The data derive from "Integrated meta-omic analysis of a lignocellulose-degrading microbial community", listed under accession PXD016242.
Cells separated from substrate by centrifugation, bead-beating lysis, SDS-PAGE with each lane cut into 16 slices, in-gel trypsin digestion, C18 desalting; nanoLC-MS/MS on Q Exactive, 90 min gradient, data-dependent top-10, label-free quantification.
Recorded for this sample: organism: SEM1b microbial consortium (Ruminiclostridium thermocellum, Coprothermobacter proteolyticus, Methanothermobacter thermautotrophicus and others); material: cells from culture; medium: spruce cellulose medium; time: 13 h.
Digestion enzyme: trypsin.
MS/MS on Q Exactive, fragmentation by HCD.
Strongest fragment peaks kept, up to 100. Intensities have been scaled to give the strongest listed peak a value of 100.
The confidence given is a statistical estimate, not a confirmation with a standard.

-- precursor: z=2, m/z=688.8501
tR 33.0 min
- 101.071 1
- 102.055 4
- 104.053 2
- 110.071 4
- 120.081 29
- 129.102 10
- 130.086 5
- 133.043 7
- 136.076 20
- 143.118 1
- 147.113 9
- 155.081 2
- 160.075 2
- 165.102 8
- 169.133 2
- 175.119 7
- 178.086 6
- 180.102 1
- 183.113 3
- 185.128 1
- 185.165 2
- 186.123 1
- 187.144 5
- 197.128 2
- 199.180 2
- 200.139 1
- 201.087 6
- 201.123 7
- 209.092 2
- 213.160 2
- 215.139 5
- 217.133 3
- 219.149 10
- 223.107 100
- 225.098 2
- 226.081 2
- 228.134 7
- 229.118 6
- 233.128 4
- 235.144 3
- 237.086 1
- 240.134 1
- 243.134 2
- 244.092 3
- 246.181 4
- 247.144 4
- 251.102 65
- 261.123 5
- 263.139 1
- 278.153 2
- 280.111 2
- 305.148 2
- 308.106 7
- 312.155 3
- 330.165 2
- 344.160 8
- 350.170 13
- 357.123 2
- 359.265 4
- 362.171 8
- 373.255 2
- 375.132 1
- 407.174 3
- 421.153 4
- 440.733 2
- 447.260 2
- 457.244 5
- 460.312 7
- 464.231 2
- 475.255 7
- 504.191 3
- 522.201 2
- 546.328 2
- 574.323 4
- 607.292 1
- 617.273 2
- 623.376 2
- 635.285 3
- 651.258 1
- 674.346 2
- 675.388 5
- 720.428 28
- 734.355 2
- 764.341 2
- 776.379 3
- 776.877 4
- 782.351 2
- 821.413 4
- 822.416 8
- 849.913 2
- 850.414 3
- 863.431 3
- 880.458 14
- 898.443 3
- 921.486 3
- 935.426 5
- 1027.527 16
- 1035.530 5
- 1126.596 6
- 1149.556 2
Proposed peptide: SYVFC(+57.02)PYTLVK (0.99)
Molecular formula: C66H97N13O17S; Calculated mass: 1375.6846 Da; Precursor mass error: +0.8 ppm; Share of listed intensity explained: 70%; Bond coverage: 9 of 10; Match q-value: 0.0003; From protein: Peptide chain release factor 2 (prfB, A3DCC4); Position in protein: 307-317; Observed mass: 1375.686 Da
Marked peaks: 147.113: y1; 246.181: y2; 359.265: y3; 460.312: y4; 623.376: y5; 720.428: y6; 880.458: y7; 440.733: y7^2; 1027.527: y8; 1126.596: y9; 251.102: b2; 350.170: b3; 129.102: y1-H2O; 130.086: y1-NH3; 863.431: y7-NH3; 223.107: a2; 185.165: LV-CO internal; 187.144: TL-CO internal; 197.128: TL-H2O internal; 213.160: LV internal; 215.139: TL internal; 219.149: VF-CO internal; 233.128: PY-CO internal; 235.144: YV-CO internal; 247.144: VF internal; 261.123: PY internal; 263.139: YV internal; 280.111: FC(+57.02)-CO internal; 308.106: FC(+57.02) internal; 344.160: PYT-H2O internal; 362.171: PYT internal; 407.174: VFC(+57.02) internal; 421.153: C(+57.02)PY internal; 475.255: PYTL internal; 522.201: C(+57.02)PYT internal; 574.323: PYTLV internal; 120.081: imm. F; 133.043: imm. C(cam); 136.076: imm. Y